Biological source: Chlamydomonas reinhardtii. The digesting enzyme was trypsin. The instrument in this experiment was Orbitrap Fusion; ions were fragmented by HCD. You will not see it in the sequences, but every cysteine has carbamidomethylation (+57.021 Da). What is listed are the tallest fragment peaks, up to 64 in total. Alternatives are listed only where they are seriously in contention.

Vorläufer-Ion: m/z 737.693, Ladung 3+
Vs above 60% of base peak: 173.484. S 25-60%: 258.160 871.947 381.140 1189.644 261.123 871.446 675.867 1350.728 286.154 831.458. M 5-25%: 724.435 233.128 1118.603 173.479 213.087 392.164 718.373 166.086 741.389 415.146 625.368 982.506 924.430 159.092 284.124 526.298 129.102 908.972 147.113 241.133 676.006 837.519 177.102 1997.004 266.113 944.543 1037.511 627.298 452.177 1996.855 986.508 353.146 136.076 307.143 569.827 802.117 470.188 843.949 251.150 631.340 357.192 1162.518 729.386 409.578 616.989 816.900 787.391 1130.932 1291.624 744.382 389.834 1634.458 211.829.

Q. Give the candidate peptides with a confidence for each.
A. EGPDAPYMPDSDVIVVHLEK (firm)

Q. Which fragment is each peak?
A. 147.113 = y1 | 526.298 = y4 | 625.368 = y5 | 724.435 = y6 | 837.519 = y7 | 569.827 = y10^2 | 1350.728 = y12 | 675.867 = y12^2 | 741.389 = y13^2 | 871.446 = y15^2 | 284.124 = b3 | 470.188 = b5 | 129.102 = y1-H2O | 266.113 = b3-H2O | 381.140 = b4-H2O | 452.177 = b5-H2O | 392.164 = int. PYM | 415.146 = int. PDSD | 627.298 = int. PDSDVI | 136.076 = immonium Y | 871.947 = y15^2 13C

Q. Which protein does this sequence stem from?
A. GST N-terminal domain-containing protein (CHLRE_10g456750v5, A8I0K9), residues 66 to 85.

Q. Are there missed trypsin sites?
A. No missed sites.